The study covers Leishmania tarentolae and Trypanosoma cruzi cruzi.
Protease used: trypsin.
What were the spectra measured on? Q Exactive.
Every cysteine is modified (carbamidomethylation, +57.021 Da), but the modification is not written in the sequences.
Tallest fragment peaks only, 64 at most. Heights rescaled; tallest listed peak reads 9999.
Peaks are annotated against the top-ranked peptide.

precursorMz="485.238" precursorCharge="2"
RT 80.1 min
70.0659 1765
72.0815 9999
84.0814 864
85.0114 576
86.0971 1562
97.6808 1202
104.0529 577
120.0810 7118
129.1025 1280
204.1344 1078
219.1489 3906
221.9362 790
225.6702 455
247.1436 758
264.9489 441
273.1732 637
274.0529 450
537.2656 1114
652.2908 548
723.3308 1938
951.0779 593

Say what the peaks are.
204.1344 y2 +GK | 537.2656 y5 +AFD | 652.2908 y6 +D | 723.3308 y7 +A | 247.1436 b2 +VF | 129.1025 y1-H2O | 219.1489 a2 | 72.0815 imm. V | 84.0814 imm. K-NH3 | 120.0810 imm. F

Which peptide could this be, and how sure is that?
VFADAFDGK
Confidence: 99%

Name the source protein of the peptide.
Dnaj-like protein (LtaPh_3011400, A0A640KMY6, Leishmania tarentolae), residues 218 to 226.

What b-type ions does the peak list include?
b2.

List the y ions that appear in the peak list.
y2, y5, y6 and y7.